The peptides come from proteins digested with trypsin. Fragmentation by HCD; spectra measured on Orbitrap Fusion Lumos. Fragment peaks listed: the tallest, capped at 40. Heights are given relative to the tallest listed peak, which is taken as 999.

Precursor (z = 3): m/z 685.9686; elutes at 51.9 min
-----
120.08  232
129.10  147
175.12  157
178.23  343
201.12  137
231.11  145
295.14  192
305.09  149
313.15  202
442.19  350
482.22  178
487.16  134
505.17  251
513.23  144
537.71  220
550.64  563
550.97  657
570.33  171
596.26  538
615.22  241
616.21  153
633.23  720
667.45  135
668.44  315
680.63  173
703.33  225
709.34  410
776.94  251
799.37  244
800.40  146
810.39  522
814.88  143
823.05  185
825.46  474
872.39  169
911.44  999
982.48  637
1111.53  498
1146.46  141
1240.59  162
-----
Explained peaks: {"imm. F": 120.08, "y1": 175.12, "internal QPS-18": 295.14, "b3": 305.09, "internal QPS": 313.15, "internal PSQE": 442.19, "y3": 482.22, "b5-18": 487.16, "b5": 505.17, "internal PSQEA": 513.23, "y4": 596.26, "b6-18": 615.22, "b6-17": 616.21, "b6": 633.23, "y12-18(2+)": 703.33, "y5": 709.34, "y6": 810.39, "y7": 911.44, "y8": 982.48, "y9": 1111.53}
Matches:
  C(+57.02)GSEAQPSQEATTLNC(+57.02)FR	99%
Modifications: carbamidomethylation on C1 and carbamidomethylation on C16
Elemental formula: C82H130N26O32S2
Calculated monoisotopic mass: 2054.8786 Da
Explained intensity: 58%
Precursor neutral mass: 2054.884 Da
Order not shown by the fragments: C1-S3, E4-A5, P7-Q9, C16-F17